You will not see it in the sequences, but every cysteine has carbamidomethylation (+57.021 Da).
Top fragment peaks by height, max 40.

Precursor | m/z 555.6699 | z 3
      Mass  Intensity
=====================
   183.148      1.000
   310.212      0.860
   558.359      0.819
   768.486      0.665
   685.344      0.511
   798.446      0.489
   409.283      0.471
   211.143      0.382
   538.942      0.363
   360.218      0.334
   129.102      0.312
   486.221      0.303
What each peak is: 129.10 (y1-H2O), 183.15 (internal-PI-CO), 211.14 (internal-PI), 310.21 (internal-LVP), 360.22 (y3), 558.36 (y5), 685.34 (b6), 768.49 (y7), 798.45 (b7)
Candidates:
  KALEQDLVPIVVVNK [good]
PTMs: none; Molecular formula: C76H133N19O22; Theoretical neutral mass: 1663.9873 Da; Matched intensity: 83%; Species: Streptococcus pneumoniae; Order not fixed by the main ion series: K1-D6, P9-I10, V13-K15

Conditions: The study's record names Streptococcus pneumoniae TIGR4 and Streptococcus pneumoniae D39. Protease: trypsin. The experiment used Q Exactive HF as its mass spectrometer.